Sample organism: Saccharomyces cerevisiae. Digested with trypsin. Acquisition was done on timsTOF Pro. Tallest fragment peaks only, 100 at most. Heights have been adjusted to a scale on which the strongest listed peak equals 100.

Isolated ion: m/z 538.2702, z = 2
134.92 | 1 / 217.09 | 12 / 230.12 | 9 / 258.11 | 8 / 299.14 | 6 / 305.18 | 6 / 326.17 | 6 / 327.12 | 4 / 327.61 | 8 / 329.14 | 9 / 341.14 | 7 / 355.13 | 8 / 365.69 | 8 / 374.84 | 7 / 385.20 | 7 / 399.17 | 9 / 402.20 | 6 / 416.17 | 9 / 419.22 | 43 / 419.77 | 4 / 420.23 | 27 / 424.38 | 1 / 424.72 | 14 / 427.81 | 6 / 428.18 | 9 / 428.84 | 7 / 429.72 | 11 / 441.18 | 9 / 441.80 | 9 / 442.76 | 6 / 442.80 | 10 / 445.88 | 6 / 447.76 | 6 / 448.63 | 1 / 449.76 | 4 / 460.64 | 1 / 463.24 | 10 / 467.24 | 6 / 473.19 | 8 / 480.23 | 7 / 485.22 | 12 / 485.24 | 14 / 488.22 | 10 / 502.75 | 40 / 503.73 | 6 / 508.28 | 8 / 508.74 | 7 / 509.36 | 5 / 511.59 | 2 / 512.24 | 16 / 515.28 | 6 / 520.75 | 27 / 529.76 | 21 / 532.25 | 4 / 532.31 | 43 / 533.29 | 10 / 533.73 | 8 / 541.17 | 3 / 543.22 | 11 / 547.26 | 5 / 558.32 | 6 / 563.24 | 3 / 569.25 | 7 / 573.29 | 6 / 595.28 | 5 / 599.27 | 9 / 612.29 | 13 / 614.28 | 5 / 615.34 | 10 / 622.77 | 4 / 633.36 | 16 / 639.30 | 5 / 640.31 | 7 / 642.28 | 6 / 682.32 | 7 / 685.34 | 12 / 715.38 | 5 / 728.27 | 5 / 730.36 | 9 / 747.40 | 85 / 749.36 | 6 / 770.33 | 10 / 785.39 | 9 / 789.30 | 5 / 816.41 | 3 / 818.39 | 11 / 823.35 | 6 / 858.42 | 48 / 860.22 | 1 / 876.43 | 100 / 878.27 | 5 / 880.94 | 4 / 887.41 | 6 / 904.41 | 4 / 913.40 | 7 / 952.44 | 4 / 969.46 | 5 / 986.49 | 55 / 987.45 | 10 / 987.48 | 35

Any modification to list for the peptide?
Nope.

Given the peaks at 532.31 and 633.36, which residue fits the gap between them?
Gap: 101.05 | Match: threonine (T) | Residue mass: 101.05

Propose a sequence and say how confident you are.
AQENTLNSAK, 99%

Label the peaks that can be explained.
305.18 -> y3; 329.14 -> b3; 365.69 -> y7-NH3^2; 402.20 -> y4-NH3; 419.22 -> y4; 429.72 -> y8-H2O^2; 502.75 -> y9^2; 515.28 -> y5-NH3; 529.76 -> precursor-NH3^2; 532.31 -> y5; 615.34 -> y6-H2O; 633.36 -> y6; 639.30 -> b6-H2O; 730.36 -> y7-NH3; 747.40 -> y7; 858.42 -> y8-H2O; 876.43 -> y8; 986.49 -> y9-H2O; 987.48 -> y9-NH3